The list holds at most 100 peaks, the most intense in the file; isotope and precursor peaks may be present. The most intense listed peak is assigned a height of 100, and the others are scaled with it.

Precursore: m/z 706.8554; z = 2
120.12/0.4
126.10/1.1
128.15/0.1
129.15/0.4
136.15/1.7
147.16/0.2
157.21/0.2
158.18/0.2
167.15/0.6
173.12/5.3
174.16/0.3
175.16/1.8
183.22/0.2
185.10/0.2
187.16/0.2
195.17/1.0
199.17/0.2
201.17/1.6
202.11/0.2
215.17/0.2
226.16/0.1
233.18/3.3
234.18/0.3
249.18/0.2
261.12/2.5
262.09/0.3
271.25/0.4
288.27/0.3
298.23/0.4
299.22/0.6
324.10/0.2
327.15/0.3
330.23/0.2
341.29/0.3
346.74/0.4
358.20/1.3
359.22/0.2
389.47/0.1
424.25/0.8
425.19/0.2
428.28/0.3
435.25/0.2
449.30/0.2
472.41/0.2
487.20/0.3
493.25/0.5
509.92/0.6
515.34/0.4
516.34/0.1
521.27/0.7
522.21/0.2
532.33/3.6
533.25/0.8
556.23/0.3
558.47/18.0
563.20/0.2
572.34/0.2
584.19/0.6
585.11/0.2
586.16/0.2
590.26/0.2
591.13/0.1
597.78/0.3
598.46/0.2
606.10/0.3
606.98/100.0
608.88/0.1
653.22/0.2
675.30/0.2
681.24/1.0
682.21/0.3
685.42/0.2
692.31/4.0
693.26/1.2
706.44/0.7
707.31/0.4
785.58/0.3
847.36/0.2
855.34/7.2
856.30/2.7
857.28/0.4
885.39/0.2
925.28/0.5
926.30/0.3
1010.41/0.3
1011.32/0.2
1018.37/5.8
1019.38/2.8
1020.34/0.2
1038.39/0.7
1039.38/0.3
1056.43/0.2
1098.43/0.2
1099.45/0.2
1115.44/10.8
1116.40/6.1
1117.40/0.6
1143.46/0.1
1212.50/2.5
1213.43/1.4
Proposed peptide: SIPPYYC[+57.0215]PFLR, very strong
Formula: C68H97N15O16S; Precursor mass error: +0.3 ppm; Intensity explained: 82%; Precursor neutral mass: 1411.696 Da; Order taken from the database: S1-I2, P8-R11
Peak identities: 173.12 [a2], 532.33 [y4], 533.25 [y4 iso1], 558.47 [y8++ or b5], 606.98 [y9++], 692.31 [y5], 693.26 [y5 iso1], 855.34 [y6], 856.30 [y6 iso1], 1018.37 [y7], 1019.38 [y7 iso1], 1115.44 [y8], 1116.40 [y8 iso1], 1212.50 [y9], 1213.43 [y9 iso1]

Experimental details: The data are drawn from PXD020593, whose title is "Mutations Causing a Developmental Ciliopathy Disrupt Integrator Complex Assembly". Organisms in this study: Drosophila melanogaster and Homo sapiens. Protease for the digest: trypsin. Source instrument: Orbitrap Fusion. Fragment tolerance: 0.5 m/z.